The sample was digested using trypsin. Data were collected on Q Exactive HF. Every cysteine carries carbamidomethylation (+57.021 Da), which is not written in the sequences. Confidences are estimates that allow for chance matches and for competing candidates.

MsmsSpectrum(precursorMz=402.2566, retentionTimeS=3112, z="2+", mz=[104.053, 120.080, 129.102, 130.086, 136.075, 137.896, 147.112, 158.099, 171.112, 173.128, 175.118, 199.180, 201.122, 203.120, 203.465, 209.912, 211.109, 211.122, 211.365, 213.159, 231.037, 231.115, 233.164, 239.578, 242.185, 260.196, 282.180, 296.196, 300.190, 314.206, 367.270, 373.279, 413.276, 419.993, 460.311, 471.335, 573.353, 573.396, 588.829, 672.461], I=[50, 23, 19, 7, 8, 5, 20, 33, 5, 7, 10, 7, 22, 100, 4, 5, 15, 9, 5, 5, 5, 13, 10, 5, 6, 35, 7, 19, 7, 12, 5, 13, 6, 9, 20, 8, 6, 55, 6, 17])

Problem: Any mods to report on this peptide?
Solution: No, none to report.

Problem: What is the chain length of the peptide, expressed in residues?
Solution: Number of residues: 7.

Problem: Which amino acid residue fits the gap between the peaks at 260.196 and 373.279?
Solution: They sit 113.083 apart, and that matches leucine or isoleucine (L/I) (residue mass 113.084).

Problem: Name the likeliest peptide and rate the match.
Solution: MVLSILK (90%); or MVISLLK (10%)

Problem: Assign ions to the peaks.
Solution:
| m/z | ion |
|---|---|
| 147.112 | y1 |
| 260.196 | y2 |
| 373.279 | y3 |
| 460.311 | y4 |
| 573.396 | y5 |
| 672.461 | y6 |
| 231.115 | b2 |
| 129.102 | y1-H2O |
| 130.086 | y1-NH3 |
| 242.185 | y2-H2O |
| 203.120 | a2 |
| 173.128 | internal LS-CO |
| 201.122 | internal LS |
| 213.159 | internal VL |
| 282.180 | internal VLS-H2O |
| 296.196 | internal LSI-H2O |
| 300.190 | internal VLS |
| 314.206 | internal LSI |
| 413.276 | internal VLSI |
| 104.053 | Imm-M |

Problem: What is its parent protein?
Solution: Multidrug resistance-associated protein 4-like (LOC116297521, A0A6P8I1G3, Actinia tenebrosa), residues 800 to 806; number of other genes with the same peptide: 1.

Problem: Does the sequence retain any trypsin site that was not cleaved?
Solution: No, none.

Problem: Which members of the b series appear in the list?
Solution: b2.